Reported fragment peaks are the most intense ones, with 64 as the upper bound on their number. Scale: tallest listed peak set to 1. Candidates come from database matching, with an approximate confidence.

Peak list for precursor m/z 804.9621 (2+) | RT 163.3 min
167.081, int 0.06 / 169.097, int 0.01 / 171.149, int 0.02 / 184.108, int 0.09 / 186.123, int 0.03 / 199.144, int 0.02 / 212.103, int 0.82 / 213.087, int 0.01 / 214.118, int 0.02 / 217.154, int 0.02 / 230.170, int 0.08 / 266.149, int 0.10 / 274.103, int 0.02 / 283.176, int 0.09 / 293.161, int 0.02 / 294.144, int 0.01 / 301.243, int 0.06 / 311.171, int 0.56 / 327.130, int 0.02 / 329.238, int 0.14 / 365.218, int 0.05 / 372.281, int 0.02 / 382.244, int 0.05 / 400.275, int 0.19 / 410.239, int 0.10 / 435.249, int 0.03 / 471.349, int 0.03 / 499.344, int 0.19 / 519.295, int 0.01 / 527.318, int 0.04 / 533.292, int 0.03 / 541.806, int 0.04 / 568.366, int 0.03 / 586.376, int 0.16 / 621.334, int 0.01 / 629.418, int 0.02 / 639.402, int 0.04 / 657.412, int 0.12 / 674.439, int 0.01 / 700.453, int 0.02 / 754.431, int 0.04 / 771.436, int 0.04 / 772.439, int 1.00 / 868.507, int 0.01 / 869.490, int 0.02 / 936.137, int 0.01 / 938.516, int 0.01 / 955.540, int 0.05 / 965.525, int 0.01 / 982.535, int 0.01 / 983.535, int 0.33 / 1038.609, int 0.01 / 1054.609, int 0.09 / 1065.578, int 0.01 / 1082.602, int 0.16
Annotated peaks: {"217.154": "y2 +VV", "527.318": "y5 +PNV", "329.238": "b1 +[TMT6plex]-V", "400.275": "b2 +A", "499.344": "b3 +V", "586.376": "b4 +S", "657.412": "b5 +A", "772.439": "b6 +D", "869.490": "b7 +P", "983.535": "b8 +N", "1082.602": "b9 +V", "199.144": "y2-H2O", "568.366": "b4-H2O", "639.402": "b5-H2O", "754.431": "b6-H2O", "965.525": "b8-H2O", "1065.578": "b9-NH3", "301.243": "a1", "372.281": "a2", "471.349": "a3", "629.418": "a5", "955.540": "a8", "1054.609": "a9", "184.108": "int PN-CO", "186.123": "int NV-CO", "212.103": "int PN", "213.087": "int DP", "214.118": "int NV", "274.103": "int SAD", "311.171": "int PNV", "327.130": "int DPN", "410.239": "int VPNV", "621.334": "int PNVPNV", "230.170": "whole tag"}
Shortlist:
- [TMT6plex]-VAVSADPNVPNVVV (confidence 99%)
Mods: a TMT 6/10/11-plex tag on the N-terminus
Formula: C69[13C]4H122N17[15N]O22
Calculated monoisotopic mass: 1607.9086 Da
Backbone bonds with an ion: 10 of 13
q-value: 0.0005
Protein: Rho GDP-dissociation inhibitor 1 (ARHGDIA, P52565)
Organism: Homo sapiens
Measured neutral mass: 1607.910 Da
Specificity: one end was not made by the enzyme
Residues the ladder does not order: P10-V12

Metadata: The sample comes from Homo sapiens. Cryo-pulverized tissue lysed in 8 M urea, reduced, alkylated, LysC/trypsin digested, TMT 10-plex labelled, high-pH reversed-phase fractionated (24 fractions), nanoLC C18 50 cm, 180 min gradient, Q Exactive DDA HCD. The sample: material: lung tissue; clinical group: never-smoker lung adenocarcinoma without EGFR or ALK alteration; extract: tryptic peptides, high-pH reversed-phase fraction, global proteome; fraction: 12. The protease used was trypsin. The instrument in this experiment was Q Exactive; ions were fragmented by HCD.